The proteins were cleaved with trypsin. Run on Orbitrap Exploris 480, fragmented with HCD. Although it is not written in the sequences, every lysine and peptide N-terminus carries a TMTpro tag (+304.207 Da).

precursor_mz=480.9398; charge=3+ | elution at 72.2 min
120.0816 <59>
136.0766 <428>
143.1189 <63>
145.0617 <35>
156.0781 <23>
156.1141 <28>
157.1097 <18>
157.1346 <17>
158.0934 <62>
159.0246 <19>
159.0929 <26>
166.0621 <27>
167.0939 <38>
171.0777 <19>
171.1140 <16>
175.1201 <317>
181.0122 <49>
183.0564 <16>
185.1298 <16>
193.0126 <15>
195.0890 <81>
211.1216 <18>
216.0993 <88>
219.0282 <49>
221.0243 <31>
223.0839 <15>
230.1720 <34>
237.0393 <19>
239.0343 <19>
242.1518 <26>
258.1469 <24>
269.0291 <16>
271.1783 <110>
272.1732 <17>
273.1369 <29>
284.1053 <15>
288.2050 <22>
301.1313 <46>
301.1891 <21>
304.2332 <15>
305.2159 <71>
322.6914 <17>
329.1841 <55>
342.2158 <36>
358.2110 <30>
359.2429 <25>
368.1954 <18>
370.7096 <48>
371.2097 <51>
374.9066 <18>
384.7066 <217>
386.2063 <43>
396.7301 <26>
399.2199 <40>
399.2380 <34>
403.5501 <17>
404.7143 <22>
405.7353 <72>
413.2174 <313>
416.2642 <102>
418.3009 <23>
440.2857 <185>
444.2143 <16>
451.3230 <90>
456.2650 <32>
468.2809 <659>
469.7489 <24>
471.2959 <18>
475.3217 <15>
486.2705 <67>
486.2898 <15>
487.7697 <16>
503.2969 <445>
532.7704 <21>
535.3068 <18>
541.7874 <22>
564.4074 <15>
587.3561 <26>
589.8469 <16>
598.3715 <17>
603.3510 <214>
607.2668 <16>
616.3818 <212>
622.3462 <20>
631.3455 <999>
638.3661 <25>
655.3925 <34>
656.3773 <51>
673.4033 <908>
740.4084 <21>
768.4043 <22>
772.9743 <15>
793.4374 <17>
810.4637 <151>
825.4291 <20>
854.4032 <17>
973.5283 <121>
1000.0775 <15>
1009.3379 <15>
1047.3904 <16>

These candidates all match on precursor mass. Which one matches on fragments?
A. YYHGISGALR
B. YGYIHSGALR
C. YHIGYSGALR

The answer is A. The matched b and y ions number 17 for A, 9 for B and 9 for C.

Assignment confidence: almost certain, 99%
Annotation: 136.0766 -> imm(Y); 143.1189 -> int. GI-CO; 145.0617 -> int. SG; 157.1097 -> y1-H2O; 157.1346 -> int. AL-CO; 158.0934 -> y1-NH3; 167.0939 -> int. HG-CO; 171.1140 -> int. GI; 175.1201 -> y1; 185.1298 -> int. AL; 195.0890 -> int. HG; 216.0993 -> int. SGA; 242.1518 -> int. GAL; 258.1469 -> int. GIS; 271.1783 -> y2-NH3; 273.1369 -> int. YH-CO; 288.2050 -> y2; 301.1313 -> int. YH; 305.2159 -> whole tag; 329.1841 -> int. ISGA; 342.2158 -> y3-NH3; 359.2429 -> y3; 384.7066 -> b3²⁺; 396.7301 -> y8-H2O²⁺; 399.2380 -> y4-NH3; 405.7353 -> y8²⁺; 413.2174 -> b4²⁺; 416.2642 -> y4; 440.2857 -> a1; 468.2809 -> b1; 486.2705 -> y5-NH3; 503.2969 -> y5; 541.7874 -> b7²⁺; 598.3715 -> y6-H2O; 603.3510 -> a2; 616.3818 -> y6; 631.3455 -> b2; 655.3925 -> y7-H2O; 656.3773 -> y7-NH3; 673.4033 -> y7; 740.4084 -> a3; 768.4043 -> b3; 793.4374 -> y8-NH3; 810.4637 -> y8; 825.4291 -> b4; 973.5283 -> y9